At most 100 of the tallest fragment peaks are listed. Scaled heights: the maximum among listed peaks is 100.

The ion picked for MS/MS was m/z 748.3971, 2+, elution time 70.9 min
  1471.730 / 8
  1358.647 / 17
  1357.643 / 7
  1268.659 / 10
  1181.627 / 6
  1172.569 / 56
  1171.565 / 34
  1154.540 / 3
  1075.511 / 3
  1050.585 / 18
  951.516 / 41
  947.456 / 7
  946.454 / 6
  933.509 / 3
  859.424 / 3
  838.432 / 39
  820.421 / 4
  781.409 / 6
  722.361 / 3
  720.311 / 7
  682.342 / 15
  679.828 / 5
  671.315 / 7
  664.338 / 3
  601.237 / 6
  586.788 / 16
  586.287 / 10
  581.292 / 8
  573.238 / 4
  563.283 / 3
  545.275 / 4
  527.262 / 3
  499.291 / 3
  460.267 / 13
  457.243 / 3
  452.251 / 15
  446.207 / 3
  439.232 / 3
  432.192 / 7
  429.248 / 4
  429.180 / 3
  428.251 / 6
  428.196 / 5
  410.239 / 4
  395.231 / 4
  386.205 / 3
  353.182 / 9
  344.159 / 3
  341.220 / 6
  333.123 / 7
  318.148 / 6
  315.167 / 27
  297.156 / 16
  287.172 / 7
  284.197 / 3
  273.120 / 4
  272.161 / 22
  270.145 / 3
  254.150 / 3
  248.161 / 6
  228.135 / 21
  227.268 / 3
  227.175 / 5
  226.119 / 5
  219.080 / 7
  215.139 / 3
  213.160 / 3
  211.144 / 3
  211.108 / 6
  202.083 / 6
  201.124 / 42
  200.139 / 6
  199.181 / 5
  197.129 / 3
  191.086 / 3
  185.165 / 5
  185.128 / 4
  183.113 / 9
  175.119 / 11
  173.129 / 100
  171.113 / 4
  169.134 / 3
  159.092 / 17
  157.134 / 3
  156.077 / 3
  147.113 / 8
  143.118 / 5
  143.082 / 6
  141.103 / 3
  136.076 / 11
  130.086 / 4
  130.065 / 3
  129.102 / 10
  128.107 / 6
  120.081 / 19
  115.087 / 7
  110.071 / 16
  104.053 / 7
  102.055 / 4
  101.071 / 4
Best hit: LNSMVIGVTEGFTK
Confidence in the match: confident, 99%
Bond coverage: 12 of 13 | Measured neutral mass: 1494.780 Da | Order taken from the database: L1-N2
Fragment ions: 102.055 (Imm-E) | 104.053 (Imm-M) | 120.081 (Imm-F) | 129.102 (y1-H2O) | 130.086 (y1-NH3) | 147.113 (y1) | 200.139 (a2) | 211.108 (b2-NH3) | 228.135 (b2) | 248.161 (y2) | 287.172 (a3) | 297.156 (b3-H2O) | 315.167 (b3) | 318.148 (int. SMV) | 333.123 (int. NSM) | 395.231 (y3) | 428.196 (b4-H2O) | 429.180 (b4-NH3) | 432.192 (int. NSMV) | 446.207 (b4) | 452.251 (y4) | 527.262 (b5-H2O) | 545.275 (b5) | 563.283 (y5-H2O) | 581.292 (y5) | 682.342 (y6) | 781.409 (y7) | 820.421 (y8-H2O) | 838.432 (y8) | 933.509 (y9-H2O) | 951.516 (y9) | 1050.585 (y10) | 1181.627 (y11) | 1268.659 (y12)

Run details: The enzyme used for digestion was trypsin. Fragmented by HCD.